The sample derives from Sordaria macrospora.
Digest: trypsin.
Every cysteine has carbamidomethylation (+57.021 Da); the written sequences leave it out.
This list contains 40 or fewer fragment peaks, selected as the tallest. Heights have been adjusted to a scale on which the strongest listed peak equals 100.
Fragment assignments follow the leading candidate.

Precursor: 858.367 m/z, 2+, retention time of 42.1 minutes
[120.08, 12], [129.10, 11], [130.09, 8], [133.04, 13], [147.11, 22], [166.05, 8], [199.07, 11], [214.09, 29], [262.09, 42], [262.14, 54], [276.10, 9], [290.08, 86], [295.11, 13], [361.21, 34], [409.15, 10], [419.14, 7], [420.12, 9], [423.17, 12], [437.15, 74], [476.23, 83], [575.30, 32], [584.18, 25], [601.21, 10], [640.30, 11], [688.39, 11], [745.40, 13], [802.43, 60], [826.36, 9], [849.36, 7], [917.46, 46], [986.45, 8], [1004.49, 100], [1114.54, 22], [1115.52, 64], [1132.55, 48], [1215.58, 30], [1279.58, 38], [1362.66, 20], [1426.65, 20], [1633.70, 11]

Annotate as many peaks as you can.
147.11 -> y1+ +K; 262.14 -> y2+ +D; 361.21 -> y3+ +V; 476.23 -> y4+ +D; 575.30 -> y5+ +V; 688.39 -> y6+ +L; 745.40 -> y7+ +G; 802.43 -> y8+ +G; 917.46 -> y9+ +D; 1004.49 -> y10+ +S; 1132.55 -> y11+ +Q; 1279.58 -> y12+ +M(+15.99); 640.30 -> y12++; 1426.65 -> y13+ +F; 290.08 -> b2+ +CE; 437.15 -> b3+ +F; 584.18 -> b4+ +M(+15.99); 129.10 -> y1-H2O+; 130.09 -> y1-NH3+; 1114.54 -> y11-H2O+; 1115.52 -> y11-NH3+; 1215.58 -> y12-CH4SO+; 1362.66 -> y13-CH4SO+; 419.14 -> b3-H2O+; 133.04 -> a1+; 262.09 -> a2+; 409.15 -> a3+; 826.36 -> p-CH4SO++; 849.36 -> p-H2O++; 276.10 -> int M(+15.99)Q; 295.11 -> int FM(+15.99); 423.17 -> int FM(+15.99)Q

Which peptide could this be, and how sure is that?
CEFM(+15.99)QSDGGLVDVDK (99%)

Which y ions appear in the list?
y1, y2, y3, y4, y5, y6, y7, y8, y9, y10, y11, y12 and y13.

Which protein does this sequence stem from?
5-oxoprolinase (SMACR_03136, A0A8S8ZXX1), residues 295 to 309.

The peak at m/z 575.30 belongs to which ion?
m/z 575.30 = y5+; the last 5 residues (VDVDK), charge 1+.

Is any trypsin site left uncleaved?
None were missed.